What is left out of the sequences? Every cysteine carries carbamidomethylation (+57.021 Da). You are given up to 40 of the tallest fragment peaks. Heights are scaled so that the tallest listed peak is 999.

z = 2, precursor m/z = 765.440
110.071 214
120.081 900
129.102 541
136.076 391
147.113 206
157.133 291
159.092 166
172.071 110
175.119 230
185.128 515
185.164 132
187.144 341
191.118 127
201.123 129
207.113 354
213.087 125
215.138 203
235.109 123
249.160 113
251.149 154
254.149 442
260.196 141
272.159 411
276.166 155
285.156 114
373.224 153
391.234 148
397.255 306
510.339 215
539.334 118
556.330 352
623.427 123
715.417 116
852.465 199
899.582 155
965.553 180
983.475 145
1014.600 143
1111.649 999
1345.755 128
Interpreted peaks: 1111.649 [y9]; 120.081 [imm. F]; 129.102 [y1-H2O]; 185.128 [b2]; 254.149 [b3-H2O]; 272.159 [b3]; 136.076 [imm. Y]; 207.113 [int. SF-CO]; 556.330 [y9++]; 397.255 [y3]; 157.133 [a2]; 510.339 [y4]; 110.071 [imm. H]; 147.113 [y1]; 899.582 [y7]; 251.149 [int. LH]; 1014.600 [y8]; 260.196 [y2]; 1345.755 [y11]; 213.087 [int. PD]; 235.109 [int. SF]; 623.427 [y5]
Best match: LASFPDYLLLHLK
Reliability: 99%
Modifications: none | Formula: C75H116N16O18 | Monoisotopic mass: 1528.8654 Da | Intensity explained: 72% | Observed mass: 1528.865 Da | Order not shown by the fragments: L1-A2, Y7-L8

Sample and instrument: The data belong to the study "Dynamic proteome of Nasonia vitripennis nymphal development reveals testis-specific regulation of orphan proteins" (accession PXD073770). Sample from Nasonia vitripennis. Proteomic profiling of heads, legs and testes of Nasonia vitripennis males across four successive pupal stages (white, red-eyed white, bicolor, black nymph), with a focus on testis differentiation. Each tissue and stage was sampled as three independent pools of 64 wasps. Enzymatic digestion was performed using trypsin. The instrument in this experiment was Q Exactive HF.